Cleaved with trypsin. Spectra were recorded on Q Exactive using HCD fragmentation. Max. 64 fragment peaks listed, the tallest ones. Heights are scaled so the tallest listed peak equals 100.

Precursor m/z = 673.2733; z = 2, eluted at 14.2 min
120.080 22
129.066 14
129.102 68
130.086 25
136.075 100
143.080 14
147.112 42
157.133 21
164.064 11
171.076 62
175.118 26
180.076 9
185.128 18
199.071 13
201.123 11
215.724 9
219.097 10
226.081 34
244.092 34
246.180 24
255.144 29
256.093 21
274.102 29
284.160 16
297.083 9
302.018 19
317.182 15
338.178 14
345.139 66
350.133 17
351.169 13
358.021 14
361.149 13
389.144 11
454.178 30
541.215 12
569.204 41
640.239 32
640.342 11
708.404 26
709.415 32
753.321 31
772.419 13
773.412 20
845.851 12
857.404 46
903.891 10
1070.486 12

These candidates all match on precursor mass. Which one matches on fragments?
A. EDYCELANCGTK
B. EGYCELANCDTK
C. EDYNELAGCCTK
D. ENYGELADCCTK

Candidate D, ENYGELADCCTK.

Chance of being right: 99%
Peak identities:
* 129.102 = y1-18
* 130.086 = y1-17
* 136.075 = immonium Y
* 147.112 = y1
* 226.081 = b2-18
* 244.092 = b2
* 350.133 = internal YGE
* 351.169 = y3
* 389.144 = b3-18
* 454.178 = y4
* 569.204 = y5
* 640.239 = y6
* 753.321 = y7